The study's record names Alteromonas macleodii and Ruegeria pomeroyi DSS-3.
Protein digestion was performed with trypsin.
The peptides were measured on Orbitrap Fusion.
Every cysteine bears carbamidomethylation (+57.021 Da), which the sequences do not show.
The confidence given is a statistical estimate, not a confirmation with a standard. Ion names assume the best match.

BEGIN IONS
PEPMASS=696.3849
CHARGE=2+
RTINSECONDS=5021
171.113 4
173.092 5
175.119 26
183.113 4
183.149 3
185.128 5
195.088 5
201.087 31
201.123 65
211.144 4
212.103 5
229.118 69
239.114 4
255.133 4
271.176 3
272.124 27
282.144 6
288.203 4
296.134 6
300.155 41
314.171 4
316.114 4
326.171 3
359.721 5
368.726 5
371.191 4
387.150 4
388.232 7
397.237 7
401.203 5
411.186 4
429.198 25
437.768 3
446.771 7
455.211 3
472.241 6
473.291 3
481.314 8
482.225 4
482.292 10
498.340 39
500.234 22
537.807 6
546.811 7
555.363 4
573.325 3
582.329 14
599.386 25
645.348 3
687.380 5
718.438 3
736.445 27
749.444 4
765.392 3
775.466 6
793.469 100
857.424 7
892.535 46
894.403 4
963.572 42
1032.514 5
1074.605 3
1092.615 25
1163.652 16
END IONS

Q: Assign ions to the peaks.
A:
793.469 y7
229.118 b2
201.123 a2
892.535 y8
963.572 y9
300.155 b3
498.340 y4
201.087 int. AE
736.445 y6
272.124 int. AEA
175.119 y1
1092.615 y10
599.386 y5
429.198 b4
500.234 b5
1163.652 y11
582.329 y11++
482.292 y9++
481.314 y4-NH3
546.811 y10++
397.237 y7++
388.232 y7-H2O++
446.771 y8++
296.134 int. GHT
537.807 y10-H2O++
282.144 b3-H2O
472.241 a5
687.380 p-H2O++
368.726 y6++
173.092 int. AE-CO
359.721 y6-H2O++
185.128 int. LA
195.088 int. GH
401.203 a4
314.171 int. LAE
211.144 int. PL
371.191 int. AEAV
171.113 int. AV
482.225 b5-H2O
411.186 b4-H2O
288.203 y2
239.114 int. HT
718.438 y6-H2O
573.325 y11-H2O++
437.768 y8-H2O++
183.149 int. PL-CO
1074.605 y10-H2O
271.176 y2-NH3

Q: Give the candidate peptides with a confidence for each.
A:
* DLAEAVGHTPLIR	99%

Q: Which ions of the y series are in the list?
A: y1, y2, y4, y5, y6, y7, y8, y9, y10 and y11.

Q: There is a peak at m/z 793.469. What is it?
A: What appears at m/z 793.469 is y7, namely the last 7 residues (GHTPLIR), charge 1+.

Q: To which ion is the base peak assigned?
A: The peak at m/z 793.469 is y7: the last 7 residues (GHTPLIR), charge 1+.